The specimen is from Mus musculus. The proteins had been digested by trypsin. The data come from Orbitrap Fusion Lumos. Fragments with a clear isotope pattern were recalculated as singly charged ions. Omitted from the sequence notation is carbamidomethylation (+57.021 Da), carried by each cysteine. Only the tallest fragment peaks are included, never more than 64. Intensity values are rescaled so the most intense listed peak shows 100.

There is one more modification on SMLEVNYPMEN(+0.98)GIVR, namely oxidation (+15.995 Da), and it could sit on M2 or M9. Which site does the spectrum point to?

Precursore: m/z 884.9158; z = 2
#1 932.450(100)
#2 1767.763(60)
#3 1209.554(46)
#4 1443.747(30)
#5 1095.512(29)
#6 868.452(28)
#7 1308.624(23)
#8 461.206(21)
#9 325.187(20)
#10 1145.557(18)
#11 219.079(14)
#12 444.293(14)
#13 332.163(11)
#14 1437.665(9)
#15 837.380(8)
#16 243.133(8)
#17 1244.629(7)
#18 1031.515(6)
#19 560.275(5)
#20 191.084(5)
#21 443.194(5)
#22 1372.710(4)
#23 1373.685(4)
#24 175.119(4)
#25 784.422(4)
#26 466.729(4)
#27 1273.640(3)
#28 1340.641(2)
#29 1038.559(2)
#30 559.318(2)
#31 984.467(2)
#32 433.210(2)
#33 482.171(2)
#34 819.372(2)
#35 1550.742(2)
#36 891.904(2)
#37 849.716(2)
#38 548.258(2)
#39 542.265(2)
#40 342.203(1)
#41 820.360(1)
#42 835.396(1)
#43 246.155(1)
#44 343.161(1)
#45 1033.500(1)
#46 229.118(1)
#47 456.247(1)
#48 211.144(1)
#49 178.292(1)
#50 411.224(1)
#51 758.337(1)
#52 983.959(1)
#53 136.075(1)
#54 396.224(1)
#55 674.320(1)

The modification must be on M9, not on M2, to fit y8 at 932.450, y9 at 1095.512 and y10 at 1209.554. The location is M9: SMLEVNYPM(+15.99)EN(+0.98)GIVR.

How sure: 99%
Ion assignments: 136.075 is Y immonium; 175.119 is y1; 191.084 is a2; 219.079 is b2; 229.118 is EV internal; 243.133 is LE internal; 332.163 is b3; 342.203 is LEV internal; 343.161 is EVN internal; 433.210 is a4; 443.194 is b4-H2O; 444.293 is y4; 456.247 is LEVN internal; 461.206 is b4; 466.729 is y8^2; 542.265 is b5-H2O; 548.258 is y9^2; 559.318 is y5; 560.275 is b5; 674.320 is b6; 819.372 is b7-H2O; 820.360 is b7-NH3; 835.396 is y7; 837.380 is b7; 868.452 is y8-CH4SO; 932.450 is y8; 1031.515 is y9-CH4SO; 1095.512 is y9; 1145.557 is y10-CH4SO; 1209.554 is y10; 1244.629 is y11-CH4SO; 1308.624 is y11; 1437.665 is y12; 1550.742 is y13